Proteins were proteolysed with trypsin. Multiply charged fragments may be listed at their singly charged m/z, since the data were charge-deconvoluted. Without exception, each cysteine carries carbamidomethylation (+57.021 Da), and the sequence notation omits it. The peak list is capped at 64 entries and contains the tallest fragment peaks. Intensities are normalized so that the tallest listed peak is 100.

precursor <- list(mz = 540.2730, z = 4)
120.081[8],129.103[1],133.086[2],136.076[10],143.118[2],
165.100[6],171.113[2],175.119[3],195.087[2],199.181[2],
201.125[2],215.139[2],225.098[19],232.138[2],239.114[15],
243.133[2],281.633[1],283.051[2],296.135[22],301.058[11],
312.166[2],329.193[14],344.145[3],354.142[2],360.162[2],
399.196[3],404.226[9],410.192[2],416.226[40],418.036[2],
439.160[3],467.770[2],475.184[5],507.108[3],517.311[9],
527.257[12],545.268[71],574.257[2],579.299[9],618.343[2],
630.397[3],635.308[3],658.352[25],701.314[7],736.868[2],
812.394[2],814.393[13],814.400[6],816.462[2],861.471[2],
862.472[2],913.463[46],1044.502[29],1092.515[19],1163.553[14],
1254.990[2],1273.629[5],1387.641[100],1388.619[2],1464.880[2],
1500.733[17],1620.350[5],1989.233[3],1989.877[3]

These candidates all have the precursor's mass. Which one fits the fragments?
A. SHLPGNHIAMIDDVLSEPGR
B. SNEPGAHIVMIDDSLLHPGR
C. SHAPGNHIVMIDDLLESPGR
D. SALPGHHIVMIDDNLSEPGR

C: SHAPGNHIVMIDDLLESPGR.

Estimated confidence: 99%
Fragment annotation: b13 1387.641 | y5 545.268 | b9 913.463 | y4 416.226 | b10 1044.502 | y6 658.352 | b3 296.135 | b2 225.098 | b14 1500.733 | y3 329.193 | b8 814.393 | y5-H2O 527.257 | b11++ 579.299 | b7 701.314 | y3++ 165.100 | int(MIDD) 475.184 | y4-NH3 399.196 | y1 175.119 | int(IDD) 344.145 | y3-NH3 312.166 | int(LE) 243.133 | int(LE-CO) 215.139 | y2 232.138